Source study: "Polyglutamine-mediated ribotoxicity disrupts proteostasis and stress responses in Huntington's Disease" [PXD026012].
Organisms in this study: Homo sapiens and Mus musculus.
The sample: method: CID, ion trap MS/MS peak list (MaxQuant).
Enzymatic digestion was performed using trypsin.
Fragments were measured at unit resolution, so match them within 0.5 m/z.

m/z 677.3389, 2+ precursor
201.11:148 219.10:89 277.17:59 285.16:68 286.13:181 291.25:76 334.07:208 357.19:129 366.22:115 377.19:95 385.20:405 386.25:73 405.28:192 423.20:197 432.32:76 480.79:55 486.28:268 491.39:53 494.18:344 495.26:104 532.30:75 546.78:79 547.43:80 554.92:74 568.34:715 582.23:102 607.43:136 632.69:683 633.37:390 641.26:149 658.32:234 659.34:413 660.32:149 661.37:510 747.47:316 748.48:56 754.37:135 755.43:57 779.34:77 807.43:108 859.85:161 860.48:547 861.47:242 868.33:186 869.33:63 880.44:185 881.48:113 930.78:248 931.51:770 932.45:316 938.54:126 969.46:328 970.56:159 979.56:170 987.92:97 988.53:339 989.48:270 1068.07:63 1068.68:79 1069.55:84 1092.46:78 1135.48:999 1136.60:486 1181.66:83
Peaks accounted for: 219.10 = y2 | 366.22 = y3 | 423.20 = y4 | 494.18 = y5 | 607.43 = y6 | 754.37 = y7 | 868.33 = y8 | 969.46 = y9 | 1068.68 = y10 | 1181.66 = y11 | 286.13 = b2 | 385.20 = b3 | 486.28 = b4 | 747.47 = b6 | 860.48 = b7 | 931.51 = b8 | 988.53 = b9 | 1135.48 = b10 | 201.11 = y2-H2O | 405.28 = y4-H2O | 582.23 = b5-H2O | 357.19 = a3 | 386.25 = b3 M+1 | 495.26 = y5 M+1 | 748.48 = b6 M+1 | 755.43 = y7 M+1 | 861.47 = b7 M+1 | 869.33 = y8 M+1 | 932.45 = b8 M+1 | 970.56 = y9 M+1 | 989.48 = b9 M+1 | 1136.60 = b10 M+1
Peptide: [Carbamyl]-EIVTNFLAGFEA
How sure: 90%
Mass error: +1.5 ppm
Share of listed intensity explained: 58%
Organism: Homo sapiens
Precursor neutral mass: 1352.663 Da